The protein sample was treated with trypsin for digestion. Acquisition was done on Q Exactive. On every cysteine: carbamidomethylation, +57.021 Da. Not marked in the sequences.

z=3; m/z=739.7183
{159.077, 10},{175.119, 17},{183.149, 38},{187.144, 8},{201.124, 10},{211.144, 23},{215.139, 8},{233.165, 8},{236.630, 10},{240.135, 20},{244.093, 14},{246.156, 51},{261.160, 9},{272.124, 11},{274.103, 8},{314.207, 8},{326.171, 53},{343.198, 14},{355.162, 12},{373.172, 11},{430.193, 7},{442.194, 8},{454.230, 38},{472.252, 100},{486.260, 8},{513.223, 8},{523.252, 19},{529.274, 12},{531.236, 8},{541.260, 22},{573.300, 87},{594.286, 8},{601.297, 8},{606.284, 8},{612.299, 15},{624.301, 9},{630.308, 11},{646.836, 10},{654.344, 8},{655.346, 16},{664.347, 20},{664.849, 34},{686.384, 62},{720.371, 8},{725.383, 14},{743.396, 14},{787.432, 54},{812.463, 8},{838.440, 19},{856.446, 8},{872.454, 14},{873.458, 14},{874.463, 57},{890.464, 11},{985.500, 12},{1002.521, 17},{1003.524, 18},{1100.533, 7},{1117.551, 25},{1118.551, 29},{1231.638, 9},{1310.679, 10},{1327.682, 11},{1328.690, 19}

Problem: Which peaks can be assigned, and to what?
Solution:
mz,ion
175.12,y1
246.16,y2
472.25,y4
236.63,y4^2+
573.30,y5
686.38,y6
787.43,y7
874.46,y8
1002.52,y9
1117.55,y10
1327.68,y12
664.35,y12^2+
159.08,b2
430.19,b5
531.24,b6
630.31,b7
743.40,b8
890.46,b9
856.45,y8-H2O
985.50,y9-NH3
1100.53,y10-NH3
655.35,y12-H2O^2+
240.14,b3-H2O
612.30,b7-H2O
725.38,b8-H2O
872.45,b9-H2O
183.15,int PL-CO
187.14,int TL-CO
201.12,int TV
211.14,int PL
215.14,int TL
233.17,int LF-CO
244.09,int DQ
261.16,int LF
272.12,int VGD
274.10,int GDT
314.21,int TVL
326.17,int PLD
373.17,int VGDT
454.23,int PLDQ
541.26,int PLDQS
873.46,b9-H2O isotope
1003.52,y9 isotope
1118.55,y10 isotope

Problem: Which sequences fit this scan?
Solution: ASVGDTVLFPLDQSTLTPEAR [99%]

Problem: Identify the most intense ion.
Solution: The peak at m/z 472.252 is the ion y4, which here means the last 4 residues (PEAR), charge 1+.

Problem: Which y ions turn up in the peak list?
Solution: y1, y2, y4, y5, y6, y7, y8, y9, y10 and y12.